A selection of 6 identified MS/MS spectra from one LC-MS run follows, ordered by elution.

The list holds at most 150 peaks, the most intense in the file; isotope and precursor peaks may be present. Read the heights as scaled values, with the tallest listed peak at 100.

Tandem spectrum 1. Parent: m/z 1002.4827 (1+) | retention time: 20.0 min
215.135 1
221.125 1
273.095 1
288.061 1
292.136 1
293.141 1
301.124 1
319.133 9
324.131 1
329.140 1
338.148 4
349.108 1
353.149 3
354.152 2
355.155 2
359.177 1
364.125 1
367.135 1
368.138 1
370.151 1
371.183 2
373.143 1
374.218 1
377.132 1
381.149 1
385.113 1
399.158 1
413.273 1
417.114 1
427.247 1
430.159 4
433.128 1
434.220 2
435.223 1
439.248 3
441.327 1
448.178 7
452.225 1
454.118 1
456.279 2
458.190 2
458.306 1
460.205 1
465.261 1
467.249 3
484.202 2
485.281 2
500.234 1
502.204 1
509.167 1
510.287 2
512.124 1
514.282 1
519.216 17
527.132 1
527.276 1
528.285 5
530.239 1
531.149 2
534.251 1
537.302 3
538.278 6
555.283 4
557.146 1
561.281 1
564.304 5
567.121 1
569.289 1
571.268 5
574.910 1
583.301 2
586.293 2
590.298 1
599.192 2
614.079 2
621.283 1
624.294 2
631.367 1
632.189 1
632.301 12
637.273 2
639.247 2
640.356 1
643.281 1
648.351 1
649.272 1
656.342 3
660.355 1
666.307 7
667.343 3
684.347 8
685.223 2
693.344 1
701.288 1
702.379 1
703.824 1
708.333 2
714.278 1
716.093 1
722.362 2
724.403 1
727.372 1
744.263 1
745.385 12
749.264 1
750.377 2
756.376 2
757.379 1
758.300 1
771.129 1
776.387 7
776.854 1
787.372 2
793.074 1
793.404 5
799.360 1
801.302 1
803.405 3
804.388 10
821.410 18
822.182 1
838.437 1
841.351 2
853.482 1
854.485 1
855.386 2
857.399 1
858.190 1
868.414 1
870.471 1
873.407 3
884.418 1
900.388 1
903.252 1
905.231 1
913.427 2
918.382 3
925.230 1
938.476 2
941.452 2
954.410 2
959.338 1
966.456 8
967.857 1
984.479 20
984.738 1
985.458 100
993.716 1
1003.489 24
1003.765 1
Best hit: QELLAEHY
Probability: 0.99
Other contenders: none close
Modifications: none
Calculated monoisotopic mass: 1001.4818 Da
Backbone bonds with an ion: 6 of 7
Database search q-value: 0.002
Marked peaks: y2-H2O (301.124), y2 (319.133), int. AEH (338.148), b3 (371.183), int. ELLA (427.247), y3 (448.178), b4-NH3 (467.249), y4 (519.216), b5-H2O (537.302), b5-NH3 (538.278), y5 (632.301), b6-NH3 (667.343), b6 (684.347), y6-H2O (727.372), y6 (745.385), a7 (793.404), b7-H2O (803.405), b7-NH3 (804.388), b7 (821.410), precursor-H2O (984.479), precursor-NH3 (985.458)

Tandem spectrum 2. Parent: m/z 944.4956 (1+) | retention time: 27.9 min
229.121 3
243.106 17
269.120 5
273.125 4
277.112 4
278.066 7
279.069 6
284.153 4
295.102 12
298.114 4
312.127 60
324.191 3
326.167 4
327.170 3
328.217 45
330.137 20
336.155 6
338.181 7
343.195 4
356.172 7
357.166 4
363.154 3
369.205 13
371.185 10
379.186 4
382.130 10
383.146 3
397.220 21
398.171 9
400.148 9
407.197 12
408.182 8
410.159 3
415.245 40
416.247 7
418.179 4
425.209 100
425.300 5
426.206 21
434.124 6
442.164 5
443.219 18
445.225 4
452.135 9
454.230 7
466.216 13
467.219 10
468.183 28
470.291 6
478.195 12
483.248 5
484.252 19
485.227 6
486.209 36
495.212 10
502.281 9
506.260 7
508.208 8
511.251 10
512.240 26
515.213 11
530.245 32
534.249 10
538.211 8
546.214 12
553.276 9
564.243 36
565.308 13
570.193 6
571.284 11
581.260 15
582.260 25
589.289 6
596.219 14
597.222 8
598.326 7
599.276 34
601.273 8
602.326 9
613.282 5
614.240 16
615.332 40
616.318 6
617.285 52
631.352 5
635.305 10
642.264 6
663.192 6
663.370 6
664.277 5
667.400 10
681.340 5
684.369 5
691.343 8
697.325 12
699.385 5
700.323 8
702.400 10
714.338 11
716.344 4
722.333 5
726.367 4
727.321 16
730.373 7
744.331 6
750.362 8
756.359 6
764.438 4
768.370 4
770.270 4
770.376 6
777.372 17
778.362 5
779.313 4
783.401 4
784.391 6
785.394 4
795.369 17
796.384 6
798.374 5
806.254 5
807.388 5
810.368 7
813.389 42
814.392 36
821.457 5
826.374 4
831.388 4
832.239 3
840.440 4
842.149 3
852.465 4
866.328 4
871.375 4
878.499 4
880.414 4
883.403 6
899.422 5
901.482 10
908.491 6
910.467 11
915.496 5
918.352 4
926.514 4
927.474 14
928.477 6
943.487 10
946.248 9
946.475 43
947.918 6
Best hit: NQSISSPVL
Probability: 0.99
Other contenders: none close
Modifications: none
Calculated monoisotopic mass: 943.4975 Da
Backbone bonds with an ion: 7 of 8
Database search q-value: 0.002
Marked peaks: b2 (243.106), int. SPV (284.153), y3 (328.217), b3 (330.137), int. SSPV (371.185), y4 (415.245), y4 13C (416.247), b4-H2O (425.209), b4-NH3 (426.206), b4 (443.219), y5-H2O (484.252), y5 (502.281), b5-H2O (512.240), b5 (530.245), a6 (589.289), b6-H2O (599.276), b6 (617.285), y7-H2O (684.369), b7-NH3 (697.325), y7 (702.400), b7 (714.338), b8-H2O (795.369), b8-NH3 (796.384), b8 (813.389), b8 13C (814.392), precursor-H2O (926.514), precursor-NH3 (927.474), precursor-NH3 13C (928.477)

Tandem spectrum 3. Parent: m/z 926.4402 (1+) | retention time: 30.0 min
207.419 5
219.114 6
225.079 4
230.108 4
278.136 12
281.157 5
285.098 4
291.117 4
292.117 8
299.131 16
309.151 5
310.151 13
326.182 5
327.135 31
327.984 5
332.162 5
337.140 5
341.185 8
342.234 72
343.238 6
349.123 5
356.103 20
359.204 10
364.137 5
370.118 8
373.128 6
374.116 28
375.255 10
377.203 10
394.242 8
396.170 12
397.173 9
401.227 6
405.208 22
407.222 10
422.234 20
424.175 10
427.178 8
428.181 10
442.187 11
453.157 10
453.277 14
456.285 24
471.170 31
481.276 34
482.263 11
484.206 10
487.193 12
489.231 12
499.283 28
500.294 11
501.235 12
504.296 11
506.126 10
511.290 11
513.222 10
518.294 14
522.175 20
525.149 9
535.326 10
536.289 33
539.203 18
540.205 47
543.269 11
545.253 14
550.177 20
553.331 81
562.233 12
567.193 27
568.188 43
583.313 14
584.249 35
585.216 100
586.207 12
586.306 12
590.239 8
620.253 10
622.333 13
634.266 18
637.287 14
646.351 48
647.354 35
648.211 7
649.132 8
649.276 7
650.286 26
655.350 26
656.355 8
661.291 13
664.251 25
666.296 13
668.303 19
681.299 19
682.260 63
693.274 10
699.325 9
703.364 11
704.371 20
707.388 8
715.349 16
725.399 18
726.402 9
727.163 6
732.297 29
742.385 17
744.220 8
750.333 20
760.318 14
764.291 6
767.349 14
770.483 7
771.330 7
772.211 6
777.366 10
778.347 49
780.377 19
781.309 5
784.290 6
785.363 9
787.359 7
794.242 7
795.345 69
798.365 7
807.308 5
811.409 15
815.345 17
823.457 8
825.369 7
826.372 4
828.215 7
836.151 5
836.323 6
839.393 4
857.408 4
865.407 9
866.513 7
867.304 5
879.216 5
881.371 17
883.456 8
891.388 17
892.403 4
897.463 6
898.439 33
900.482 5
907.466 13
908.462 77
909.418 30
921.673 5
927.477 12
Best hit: EEDPNPLL
Probability: 0.99
Other contenders: none close
Modifications: none
Calculated monoisotopic mass: 925.4393 Da
Backbone bonds with an ion: 5 of 7
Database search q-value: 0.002
Marked peaks: int. PNP (309.151), y3 (342.234), y3 13C (343.238), b3 (374.116), int. PNPL (422.234), int. DPNP (424.175), b4-H2O (453.157), y4 (456.285), b4 (471.170), y5 (553.331), b5-H2O (567.193), b5-NH3 (568.188), b5 (585.216), b6-H2O (664.251), b6 (682.260), a7 (767.349), y7-NH3 (780.377), b7 (795.345), precursor-NH3 (909.418)
Likely co-fragmented peptide: EAAKVFGGF (1+, m/z 925.47): b5 (499.283), b6 (646.351), b7 (703.364), y7 (725.399)

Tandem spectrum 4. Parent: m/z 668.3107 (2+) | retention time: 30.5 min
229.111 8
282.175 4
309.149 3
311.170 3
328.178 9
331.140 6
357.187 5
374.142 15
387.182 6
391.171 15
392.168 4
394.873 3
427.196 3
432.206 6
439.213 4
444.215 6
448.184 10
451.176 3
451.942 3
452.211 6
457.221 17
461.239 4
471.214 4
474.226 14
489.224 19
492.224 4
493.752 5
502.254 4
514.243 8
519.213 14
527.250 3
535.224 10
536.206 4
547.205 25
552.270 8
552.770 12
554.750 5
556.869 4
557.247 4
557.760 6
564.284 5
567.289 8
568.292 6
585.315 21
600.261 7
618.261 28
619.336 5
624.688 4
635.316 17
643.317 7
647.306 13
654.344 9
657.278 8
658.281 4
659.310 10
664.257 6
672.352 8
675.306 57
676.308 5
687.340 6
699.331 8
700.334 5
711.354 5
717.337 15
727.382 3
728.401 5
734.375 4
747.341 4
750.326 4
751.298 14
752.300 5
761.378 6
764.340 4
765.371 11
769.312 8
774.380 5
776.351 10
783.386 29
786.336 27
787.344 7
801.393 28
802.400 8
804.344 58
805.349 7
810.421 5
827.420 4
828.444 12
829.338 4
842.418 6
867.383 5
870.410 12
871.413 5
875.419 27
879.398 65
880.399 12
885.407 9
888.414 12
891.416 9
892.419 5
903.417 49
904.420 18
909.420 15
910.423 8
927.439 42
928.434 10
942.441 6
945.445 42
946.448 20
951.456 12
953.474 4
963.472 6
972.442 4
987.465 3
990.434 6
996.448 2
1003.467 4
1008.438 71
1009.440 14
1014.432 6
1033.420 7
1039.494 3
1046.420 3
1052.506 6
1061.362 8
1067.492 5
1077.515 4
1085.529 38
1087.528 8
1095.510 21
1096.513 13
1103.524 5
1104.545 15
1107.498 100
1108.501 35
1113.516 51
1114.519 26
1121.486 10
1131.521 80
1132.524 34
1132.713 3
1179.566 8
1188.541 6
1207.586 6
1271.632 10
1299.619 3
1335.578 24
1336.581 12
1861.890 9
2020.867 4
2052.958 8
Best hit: EVVEKSESGWW
Probability: 0.99
Other contenders: none close
Modifications: none
Calculated monoisotopic mass: 1334.6143 Da
Backbone bonds with an ion: 9 of 10
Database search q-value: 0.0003
Marked peaks: b2 (229.111), b3 (328.178), int. SGW (331.140), y2 (391.171), y2 13C (392.168), int. KSES (432.206), b4-H2O (439.213), y3 (448.184), b4 (457.221), y4 (535.224), b10-H2O++ (557.247), b10-NH3++ (557.760), b5 (585.315), b6-H2O (654.344), precursor-H2O++ (659.310), y5 (664.257), b6 (672.352), y6 (751.298), y6 13C (752.300), b7-H2O (783.386), b7 (801.393), b7 13C (802.400), b8-H2O (870.410), b8-H2O 13C (871.413), y7 (879.398), y7 13C (880.399), b8 (888.414), b9-H2O (927.439), b9-H2O 13C (928.434), b9 (945.445), b9 13C (946.448), y8-H2O (990.434), y8 (1008.438), y8 13C (1009.440), a10 (1103.524), y9 (1107.498), y9 13C (1108.501), b10-H2O (1113.516), b10-H2O 13C (1114.519), b10 (1131.521), b10 13C (1132.524), y10-H2O (1188.541)

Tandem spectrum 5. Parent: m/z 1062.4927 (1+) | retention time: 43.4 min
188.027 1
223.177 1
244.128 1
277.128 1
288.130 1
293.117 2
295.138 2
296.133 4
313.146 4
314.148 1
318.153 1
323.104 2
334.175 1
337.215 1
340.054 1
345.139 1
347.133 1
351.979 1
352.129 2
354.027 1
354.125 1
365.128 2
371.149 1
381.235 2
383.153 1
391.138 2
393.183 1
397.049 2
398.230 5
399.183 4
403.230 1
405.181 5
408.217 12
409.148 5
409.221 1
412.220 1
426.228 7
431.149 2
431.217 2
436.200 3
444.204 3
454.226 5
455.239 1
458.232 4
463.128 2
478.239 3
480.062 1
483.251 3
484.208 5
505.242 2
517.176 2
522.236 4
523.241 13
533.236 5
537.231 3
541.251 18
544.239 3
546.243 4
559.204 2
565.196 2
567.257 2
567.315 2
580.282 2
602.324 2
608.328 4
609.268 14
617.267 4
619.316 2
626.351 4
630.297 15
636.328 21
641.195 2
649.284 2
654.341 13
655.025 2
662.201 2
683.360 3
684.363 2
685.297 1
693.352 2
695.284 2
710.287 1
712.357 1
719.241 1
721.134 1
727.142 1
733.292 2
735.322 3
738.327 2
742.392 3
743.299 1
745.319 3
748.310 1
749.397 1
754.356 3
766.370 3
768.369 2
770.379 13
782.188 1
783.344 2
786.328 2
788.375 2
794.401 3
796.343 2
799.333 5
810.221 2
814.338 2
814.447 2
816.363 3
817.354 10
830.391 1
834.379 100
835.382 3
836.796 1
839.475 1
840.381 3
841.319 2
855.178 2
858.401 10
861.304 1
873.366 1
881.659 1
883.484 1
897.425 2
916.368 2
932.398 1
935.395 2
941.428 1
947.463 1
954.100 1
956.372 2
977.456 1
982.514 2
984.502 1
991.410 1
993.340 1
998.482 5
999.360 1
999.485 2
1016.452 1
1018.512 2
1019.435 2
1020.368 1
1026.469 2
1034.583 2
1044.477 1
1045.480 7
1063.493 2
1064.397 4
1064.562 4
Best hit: DLPQSIGM[Oxidation]W
Probability: 0.99
Other contenders: none close
Modifications: oxidation on M8
Calculated monoisotopic mass: 1061.4852 Da
Backbone bonds with an ion: 7 of 8
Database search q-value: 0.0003
Marked peaks: y2-CH4SO (288.130), int. PQS-H2O (295.138), int. PQS (313.146), int. PQS 13C (314.148), y2 (352.129), y3-H2O (391.138), int. SIGM[Oxidation] (405.181), y3 (409.148), a4 (426.228), b4 (454.226), y4-CH4SO (458.232), int. PQSIG (483.251), y4 (522.236), b5-H2O (523.241), b5 (541.251), y5 (609.268), a6 (626.351), b6-H2O (636.328), b6 (654.341), b7-H2O (693.352), y7-CH4SO (770.379), b8-CH4SO (794.401), y7-H2O (816.363), y7-NH3 (817.354), a8 (830.391), y7 (834.379), y7 13C (835.382), b8-H2O (840.381), b8 (858.401), y8 (947.463), precursor-CH4SO (998.482), precursor-CH4SO 13C (999.485), precursor-H2O (1044.477), precursor-NH3 (1045.480)

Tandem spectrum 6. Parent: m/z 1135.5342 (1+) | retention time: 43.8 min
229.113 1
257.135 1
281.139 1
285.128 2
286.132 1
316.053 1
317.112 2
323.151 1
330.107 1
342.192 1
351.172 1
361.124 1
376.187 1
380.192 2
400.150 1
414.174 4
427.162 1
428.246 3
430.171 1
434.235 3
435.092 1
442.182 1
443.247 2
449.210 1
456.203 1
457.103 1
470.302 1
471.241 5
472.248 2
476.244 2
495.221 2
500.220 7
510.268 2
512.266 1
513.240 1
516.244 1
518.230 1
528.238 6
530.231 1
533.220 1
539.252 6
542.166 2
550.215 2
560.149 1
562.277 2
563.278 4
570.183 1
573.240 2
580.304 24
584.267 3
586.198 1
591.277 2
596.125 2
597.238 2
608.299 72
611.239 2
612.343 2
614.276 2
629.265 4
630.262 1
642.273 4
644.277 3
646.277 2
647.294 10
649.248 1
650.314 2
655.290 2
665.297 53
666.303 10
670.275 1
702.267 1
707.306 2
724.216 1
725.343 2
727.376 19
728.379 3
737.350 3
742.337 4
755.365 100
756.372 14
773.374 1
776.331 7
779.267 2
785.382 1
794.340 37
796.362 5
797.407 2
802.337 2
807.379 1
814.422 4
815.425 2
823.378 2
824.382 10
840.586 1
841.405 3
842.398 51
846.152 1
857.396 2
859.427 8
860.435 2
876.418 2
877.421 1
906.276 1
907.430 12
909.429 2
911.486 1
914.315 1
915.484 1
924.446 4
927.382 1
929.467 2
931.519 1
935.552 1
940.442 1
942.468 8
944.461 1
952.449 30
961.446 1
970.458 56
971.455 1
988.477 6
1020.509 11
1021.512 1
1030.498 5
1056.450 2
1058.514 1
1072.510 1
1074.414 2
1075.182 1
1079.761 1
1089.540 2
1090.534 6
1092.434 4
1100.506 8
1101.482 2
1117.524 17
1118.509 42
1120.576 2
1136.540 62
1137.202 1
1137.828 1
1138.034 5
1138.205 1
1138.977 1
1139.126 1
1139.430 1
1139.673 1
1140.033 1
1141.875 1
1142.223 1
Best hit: DLIEHFSQF
Probability: 0.99
Other contenders: none close
Modifications: none
Calculated monoisotopic mass: 1134.5346 Da
Backbone bonds with an ion: 8 of 8
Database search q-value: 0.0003
Marked peaks: b2 (229.113), int. HF-CO (257.135), int. HF (285.128), int. IEH (380.192), int. EHF (414.174), a4 (443.247), b4 (471.241), b4 13C (472.248), int. HFSQ (500.220), y4 (528.238), a5 (580.304), b5 (608.299), y5-H2O (647.294), y5 (665.297), y5 13C (666.303), a6 (727.376), a6 13C (728.379), b6-H2O (737.350), b6 (755.365), b6 13C (756.372), y6-H2O (776.331), y6 (794.340), b7-H2O (824.382), b7 (842.398), y7 (907.430), a8 (942.468), b8-H2O (952.449), b8 (970.458), b8 13C (971.455), y8 (1020.509), y8 13C (1021.512), precursor-H2O (1117.524), precursor-NH3 (1118.509)

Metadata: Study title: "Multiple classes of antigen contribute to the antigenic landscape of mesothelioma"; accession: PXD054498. Taxonomy: Homo sapiens. The study maps the HLA class I immunopeptidome of mesothelioma to find candidate vaccine antigens such as cancer-testis antigens, endogenous retrovirus peptides and modified peptides. This deposit holds four pleural effusion cell samples, one per patient with epithelioid mesothelioma, each analysed once; there is no control group. Pleural effusion cells lysed; HLA class I complexes immunoprecipitated with W6/32 on Protein A resin, eluted with 10% acetic acid, filtered through a 5 kDa cutoff; Evosep One Whisper 20 SPD, timsTOF Pro 2 DDA with iRT peptides. Sample conditions: material: pleural effusion cells; clinical group: epithelioid malignant pleural mesothelioma; extract: HLA class I peptides (W6/32 immunoprecipitation). No enzymatic digestion preceded the measurement of these peptides. MS/MS acquired on Bruker Daltonics timsTOF series.